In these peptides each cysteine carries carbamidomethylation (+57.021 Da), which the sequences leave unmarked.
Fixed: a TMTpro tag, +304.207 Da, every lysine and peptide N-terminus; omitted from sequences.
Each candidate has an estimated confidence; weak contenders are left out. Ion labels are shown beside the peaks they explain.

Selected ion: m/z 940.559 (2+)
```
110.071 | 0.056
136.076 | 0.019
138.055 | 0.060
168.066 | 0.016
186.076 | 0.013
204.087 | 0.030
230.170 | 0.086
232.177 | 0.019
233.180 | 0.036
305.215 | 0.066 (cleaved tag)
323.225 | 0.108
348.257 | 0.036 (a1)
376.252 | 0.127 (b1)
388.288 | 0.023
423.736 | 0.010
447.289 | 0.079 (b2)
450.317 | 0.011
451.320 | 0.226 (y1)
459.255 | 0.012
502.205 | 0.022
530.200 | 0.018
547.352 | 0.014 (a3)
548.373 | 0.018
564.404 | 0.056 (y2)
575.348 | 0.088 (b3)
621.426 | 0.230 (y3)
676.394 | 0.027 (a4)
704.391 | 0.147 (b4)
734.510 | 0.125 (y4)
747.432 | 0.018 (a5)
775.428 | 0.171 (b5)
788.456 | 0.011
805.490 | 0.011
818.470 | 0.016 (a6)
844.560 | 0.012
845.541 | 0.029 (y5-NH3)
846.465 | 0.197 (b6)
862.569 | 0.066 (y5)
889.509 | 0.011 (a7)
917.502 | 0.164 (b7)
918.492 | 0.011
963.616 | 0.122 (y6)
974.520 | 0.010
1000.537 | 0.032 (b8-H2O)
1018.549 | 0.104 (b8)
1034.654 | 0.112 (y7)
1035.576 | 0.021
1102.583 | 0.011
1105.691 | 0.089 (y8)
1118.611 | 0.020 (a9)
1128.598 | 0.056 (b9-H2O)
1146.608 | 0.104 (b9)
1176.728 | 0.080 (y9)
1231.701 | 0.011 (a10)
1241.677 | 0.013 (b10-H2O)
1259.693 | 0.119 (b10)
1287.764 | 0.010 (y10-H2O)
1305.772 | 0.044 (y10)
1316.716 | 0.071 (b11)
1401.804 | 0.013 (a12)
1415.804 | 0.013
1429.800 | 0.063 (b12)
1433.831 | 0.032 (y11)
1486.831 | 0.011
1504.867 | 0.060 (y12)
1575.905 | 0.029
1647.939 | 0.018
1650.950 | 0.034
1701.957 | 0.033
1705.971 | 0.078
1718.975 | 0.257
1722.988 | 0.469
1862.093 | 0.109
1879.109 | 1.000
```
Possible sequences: {"AAQEAAATQLGLK": "99%"}
PTMs: only the fixed ones
Formula: C70[13C]14H144N18[15N]4O25
Theoretical neutral mass: 1879.1024 Da
Share of listed intensity explained: 53%
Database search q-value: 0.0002
Source protein: Amine oxidase (Ppox, D3ZVN7)
Location: 403-415
Organism: Rattus norvegicus
Neutral mass: 1879.103 Da

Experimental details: Biological source: Rattus norvegicus. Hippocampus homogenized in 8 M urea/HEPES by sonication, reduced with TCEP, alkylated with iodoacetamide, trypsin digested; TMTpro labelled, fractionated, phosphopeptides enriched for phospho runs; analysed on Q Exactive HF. Experimental condition: material: hippocampus; time: young adult (8 weeks old at start); tmt mix: ethanol gavage and water gavage rats; fraction: 5. The peptides come from proteins digested with trypsin. Mass spectrometer used: Q Exactive HF.